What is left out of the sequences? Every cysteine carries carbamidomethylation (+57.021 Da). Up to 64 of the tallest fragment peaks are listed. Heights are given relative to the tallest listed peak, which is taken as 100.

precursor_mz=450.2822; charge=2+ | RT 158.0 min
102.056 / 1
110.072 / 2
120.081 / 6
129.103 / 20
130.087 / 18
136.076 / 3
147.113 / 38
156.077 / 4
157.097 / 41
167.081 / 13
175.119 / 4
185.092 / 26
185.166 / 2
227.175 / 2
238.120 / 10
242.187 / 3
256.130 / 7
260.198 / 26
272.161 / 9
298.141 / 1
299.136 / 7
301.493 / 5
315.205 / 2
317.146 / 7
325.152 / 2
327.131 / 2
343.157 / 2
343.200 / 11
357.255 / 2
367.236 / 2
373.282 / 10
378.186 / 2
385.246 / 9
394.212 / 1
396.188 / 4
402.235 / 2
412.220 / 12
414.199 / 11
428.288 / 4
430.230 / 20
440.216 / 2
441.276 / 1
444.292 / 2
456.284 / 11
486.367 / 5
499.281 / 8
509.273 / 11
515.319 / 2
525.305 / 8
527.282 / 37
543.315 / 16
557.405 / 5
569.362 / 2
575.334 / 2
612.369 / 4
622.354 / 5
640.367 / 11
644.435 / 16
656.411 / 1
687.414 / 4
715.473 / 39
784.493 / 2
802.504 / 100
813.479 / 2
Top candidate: PSASALIIK
Conf.: almost certain, 99%
Formula: C41H74N10O12
Calculated monoisotopic mass: 898.5488 Da
Precursor error: +1.2 ppm
Explained intensity: 77%
Bonds covered: 8 of 8
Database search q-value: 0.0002
Neutral mass: 898.550 Da
Termini: one end was not made by the enzyme
Order taken from the database: none
Fragment assignments:
102.056 / 1 <unknown>
110.072 / 2 <unknown>
120.081 / 6 <unknown>
129.103 / 20 <y1-H2O>
130.087 / 18 <y1-NH3>
136.076 / 3 <unknown>
147.113 / 38 <y1>
156.077 / 4 <unknown>
157.097 / 41 <a2>
167.081 / 13 <b2-H2O>
175.119 / 4 <unknown>
185.092 / 26 <b2>
185.166 / 2 <unknown>
227.175 / 2 <int. LI>
238.120 / 10 <b3-H2O>
242.187 / 3 <y2-H2O>
256.130 / 7 <b3>
260.198 / 26 <y2>
272.161 / 9 <int. SAL>
298.141 / 1 <unknown>
299.136 / 7 <unknown>
301.493 / 5 <unknown>
315.205 / 2 <unknown>
317.146 / 7 <int. SASA>
325.152 / 2 <b4-H2O>
327.131 / 2 <unknown>
343.157 / 2 <unknown>
343.200 / 11 <int. ASAL>
357.255 / 2 <unknown>
367.236 / 2 <unknown>
373.282 / 10 <y3>
378.186 / 2 <unknown>
385.246 / 9 <int. SALI>
394.212 / 1 <unknown>
396.188 / 4 <b5-H2O>
402.235 / 2 <unknown>
412.220 / 12 <unknown>
414.199 / 11 <b5>
428.288 / 4 <unknown>
430.230 / 20 <unknown>
440.216 / 2 <unknown>
441.276 / 1 <precursor-H2O++>
444.292 / 2 <unknown>
456.284 / 11 <unknown>
486.367 / 5 <y4>
499.281 / 8 <unknown>
509.273 / 11 <b6-H2O>
515.319 / 2 <unknown>
525.305 / 8 <unknown>
527.282 / 37 <b6>
543.315 / 16 <unknown>
557.405 / 5 <y5>
569.362 / 2 <unknown>
575.334 / 2 <unknown>
612.369 / 4 <a7>
622.354 / 5 <b7-H2O>
640.367 / 11 <b7>
644.435 / 16 <y6>
656.411 / 1 <unknown>
687.414 / 4 <unknown>
715.473 / 39 <y7>
784.493 / 2 <y8-H2O>
802.504 / 100 <y8>
813.479 / 2 <unknown>

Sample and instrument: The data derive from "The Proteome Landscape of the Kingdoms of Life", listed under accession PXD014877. Experimental condition: organism: Gallus gallus; fraction: high-pH fraction 7. Proteolysis was carried out with trypsin. How were the spectra acquired? On Q Exactive, using HCD.